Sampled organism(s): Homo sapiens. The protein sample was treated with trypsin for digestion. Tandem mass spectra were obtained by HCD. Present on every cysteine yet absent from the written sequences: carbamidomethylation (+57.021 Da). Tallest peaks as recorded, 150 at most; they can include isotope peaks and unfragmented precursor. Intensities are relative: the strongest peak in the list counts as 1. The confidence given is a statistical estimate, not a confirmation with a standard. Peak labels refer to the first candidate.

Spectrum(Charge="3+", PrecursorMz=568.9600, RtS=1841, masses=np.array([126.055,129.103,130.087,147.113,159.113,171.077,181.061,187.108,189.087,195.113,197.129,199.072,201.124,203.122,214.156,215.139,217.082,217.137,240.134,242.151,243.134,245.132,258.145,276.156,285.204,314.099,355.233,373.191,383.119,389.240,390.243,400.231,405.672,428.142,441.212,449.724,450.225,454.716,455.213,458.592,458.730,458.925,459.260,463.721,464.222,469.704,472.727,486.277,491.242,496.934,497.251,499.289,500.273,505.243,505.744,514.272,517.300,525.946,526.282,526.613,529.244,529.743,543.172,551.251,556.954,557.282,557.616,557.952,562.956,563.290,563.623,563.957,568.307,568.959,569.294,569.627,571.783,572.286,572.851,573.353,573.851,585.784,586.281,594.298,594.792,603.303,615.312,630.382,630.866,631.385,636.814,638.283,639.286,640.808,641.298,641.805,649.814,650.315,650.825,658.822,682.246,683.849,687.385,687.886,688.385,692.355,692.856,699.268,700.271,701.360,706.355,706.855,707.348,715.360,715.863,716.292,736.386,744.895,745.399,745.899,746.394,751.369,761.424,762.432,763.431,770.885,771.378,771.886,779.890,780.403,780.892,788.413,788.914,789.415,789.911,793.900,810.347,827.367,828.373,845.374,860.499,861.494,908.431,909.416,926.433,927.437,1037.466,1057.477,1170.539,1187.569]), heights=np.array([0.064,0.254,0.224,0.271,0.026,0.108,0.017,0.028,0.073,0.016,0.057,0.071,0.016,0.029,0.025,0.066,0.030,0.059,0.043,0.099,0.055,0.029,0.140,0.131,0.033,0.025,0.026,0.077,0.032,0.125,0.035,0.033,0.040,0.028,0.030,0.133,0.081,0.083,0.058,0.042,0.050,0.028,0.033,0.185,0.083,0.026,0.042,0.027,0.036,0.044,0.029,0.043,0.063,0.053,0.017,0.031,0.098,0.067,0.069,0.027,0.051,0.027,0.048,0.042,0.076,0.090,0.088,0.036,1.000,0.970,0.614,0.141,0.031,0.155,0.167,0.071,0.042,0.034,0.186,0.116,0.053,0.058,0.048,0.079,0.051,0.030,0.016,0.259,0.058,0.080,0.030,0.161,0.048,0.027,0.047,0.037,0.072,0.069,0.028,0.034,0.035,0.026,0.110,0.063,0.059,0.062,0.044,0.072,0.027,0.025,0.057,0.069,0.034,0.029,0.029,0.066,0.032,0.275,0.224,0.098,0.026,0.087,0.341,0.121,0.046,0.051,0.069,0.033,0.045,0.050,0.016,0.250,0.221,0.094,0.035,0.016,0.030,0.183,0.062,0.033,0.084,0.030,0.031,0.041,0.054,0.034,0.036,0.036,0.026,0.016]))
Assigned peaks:
precursor-H2O+++: 562.956
precursor-H2O+++ iso1: 563.290
precursor-H2O+++ iso2: 563.623
y6: 761.424
y12++: 744.895
y1: 147.113
y5: 630.382
y1-H2O: 129.103
y13++: 788.413
y1-NH3: 130.087
y12++ iso1: 745.399
y13++ iso1: 788.914
y9++: 572.851
b8-H2O++: 463.721
b7-H2O: 827.367
precursor+++ iso1: 569.294
precursor+++: 568.959
precursor-H2O+++ iso3: 563.957
y2-H2O: 258.145
y2: 276.156
y3: 389.240
y6 iso1: 762.432
y9++ iso1: 573.353
y11++: 687.385
internal LQ: 242.151
y12++ iso2: 745.899
y4: 517.300
y13++ iso2: 789.415
y7: 860.499
b8-H2O++ iso1: 464.222
y5 iso1: 631.385
internal MLQ: 373.191
a2: 189.087
b6-H2O: 699.268
b11-H2O++: 649.814
b2-H2O: 199.072
precursor+++ iso2: 569.627
b12-NH3++: 706.855
y13+++ iso1: 526.282
b11-H2O++ iso1: 650.315
y13+++: 525.946
internal LE-CO: 215.139
y4-NH3: 500.273
y11++ iso1: 687.886
b7-H2O iso1: 828.373
internal ML-CO: 217.137
y11++ iso2: 688.385
b10-H2O++: 585.784
b12-H2O++: 706.355
internal LE: 243.134
b8-H2O: 926.433
y9++ iso2: 573.851
b10++: 594.792
b9-H2O++: 529.244
b5-H2O: 543.172
b10-H2O++ iso1: 586.281
y6 iso2: 763.431
b13++: 779.890
y12+++: 496.934
y4-H2O: 499.289
b8++: 472.727
y11+++: 458.592
b9-H2O: 1057.477
y3 iso1: 390.243
y13++ iso3: 789.911
b11++: 658.822
b8-H2O iso1: 927.437
b7: 845.374
y11+++ iso2: 459.260
internal DRK: 400.231
internal RK: 285.204
y12-NH3++: 736.386
internal NDRK: 514.272
b2: 217.082
b12++ iso1: 715.863
b12++: 715.360
internal ML: 245.132
y11+++ iso1: 458.925
b4-H2O: 428.142
b9-H2O++ iso1: 529.743
internal MLQL: 486.277
b6-H2O iso1: 700.271
y13+++ iso2: 526.613
y12++ iso3: 746.394
internal LQL: 355.233
internal LQ-CO: 214.156
b3-H2O: 314.099
Likeliest peptide: ESDNDRKVMLQLEK (high)
PTMs: none | Mass error: +4.1 ppm | Explained intensity: 77% | Organism: Homo sapiens | Measured neutral mass: 1703.858 Da